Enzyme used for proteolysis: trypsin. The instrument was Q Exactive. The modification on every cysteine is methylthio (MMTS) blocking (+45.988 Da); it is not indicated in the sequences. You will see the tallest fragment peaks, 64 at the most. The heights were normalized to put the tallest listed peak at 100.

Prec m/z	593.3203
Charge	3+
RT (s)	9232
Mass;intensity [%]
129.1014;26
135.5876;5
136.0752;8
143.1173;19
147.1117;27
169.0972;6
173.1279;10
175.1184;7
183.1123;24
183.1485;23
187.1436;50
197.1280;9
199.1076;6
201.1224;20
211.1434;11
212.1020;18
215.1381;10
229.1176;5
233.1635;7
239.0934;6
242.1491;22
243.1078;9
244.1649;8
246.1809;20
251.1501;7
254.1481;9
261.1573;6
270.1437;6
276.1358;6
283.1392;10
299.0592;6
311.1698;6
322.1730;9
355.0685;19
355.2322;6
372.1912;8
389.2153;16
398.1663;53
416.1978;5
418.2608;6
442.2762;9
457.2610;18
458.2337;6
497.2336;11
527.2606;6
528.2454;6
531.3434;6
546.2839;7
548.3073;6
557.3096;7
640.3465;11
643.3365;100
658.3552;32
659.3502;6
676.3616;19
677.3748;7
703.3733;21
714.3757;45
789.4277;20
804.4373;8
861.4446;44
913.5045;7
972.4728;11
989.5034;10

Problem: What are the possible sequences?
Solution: {"QLFSSLIQFAPNADVK": "99%"}

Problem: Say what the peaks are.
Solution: 147.1117 y1, 246.1809 y2, 546.2839 y5, 643.3365 y6, 322.1730 y6^2, 714.3757 y7, 861.4446 y8, 989.5034 y9, 242.1491 b2, 389.2153 b3, 676.3616 b6, 129.1014 y1-H2O, 972.4728 y9-NH3, 372.1912 b3-NH3, 458.2337 b4-H2O, 658.3552 b6-H2O, 283.1392 int APN, 355.2322 int LIQ, 398.1663 int PNAD, 497.2336 int PNADV

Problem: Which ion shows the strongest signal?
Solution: What appears at m/z 643.3365 is y6, namely the last 6 residues (PNADVK), charge 1+.

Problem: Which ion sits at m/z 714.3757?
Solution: m/z 714.3757: y7, the last 7 residues (APNADVK), charge 1+.

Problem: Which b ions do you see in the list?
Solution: b2, b3 and b6.